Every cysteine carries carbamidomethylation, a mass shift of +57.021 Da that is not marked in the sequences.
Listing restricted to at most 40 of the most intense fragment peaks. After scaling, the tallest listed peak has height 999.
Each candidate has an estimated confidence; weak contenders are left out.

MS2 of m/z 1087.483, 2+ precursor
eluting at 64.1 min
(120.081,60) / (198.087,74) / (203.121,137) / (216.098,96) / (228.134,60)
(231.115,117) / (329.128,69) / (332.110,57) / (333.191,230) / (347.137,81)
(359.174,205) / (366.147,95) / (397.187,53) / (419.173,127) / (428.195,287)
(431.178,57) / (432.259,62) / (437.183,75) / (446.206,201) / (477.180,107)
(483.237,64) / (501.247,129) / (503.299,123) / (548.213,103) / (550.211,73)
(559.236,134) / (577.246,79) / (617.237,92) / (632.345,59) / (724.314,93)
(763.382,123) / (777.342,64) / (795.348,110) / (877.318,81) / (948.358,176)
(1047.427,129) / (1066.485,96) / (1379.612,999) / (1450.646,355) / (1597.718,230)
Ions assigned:
* 1379.612 = y12
* 1450.646 = y13
* 428.195 = b4-H2O
* 333.191 = y2
* 1597.718 = y14
* 359.174 = b3
* 446.206 = b4
* 203.121 = a2
* 559.236 = b5-H2O
* 763.382 = y6
* 503.299 = y4
* 231.115 = b2
* 795.348 = b7
* 216.098 = internal QS
* 1066.485 = y9
* 366.147 = internal SMF
* 724.314 = b6
* 617.237 = internal PTDTSD
* 347.137 = internal QSM
* 577.246 = b5
* 437.183 = internal SMFA
* 198.087 = internal QS-H2O
* 329.128 = internal QSM-H2O
* 777.342 = b7-H2O
* 432.259 = y3
* 120.081 = imm. F
* 228.134 = internal VQ
* 632.345 = y5
Plausible peptides:
- MVQSMFAPTDTSDMEAVWK	0.99
Intensity explained: 79%
Species: Homo sapiens
Measured neutral mass: 2172.951 Da
Stretches of unproven order: M1-V2, P8-D10, T11-D13, W18-K19

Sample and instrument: The material is from Homo sapiens. The technique used to fragment the peptides was HCD.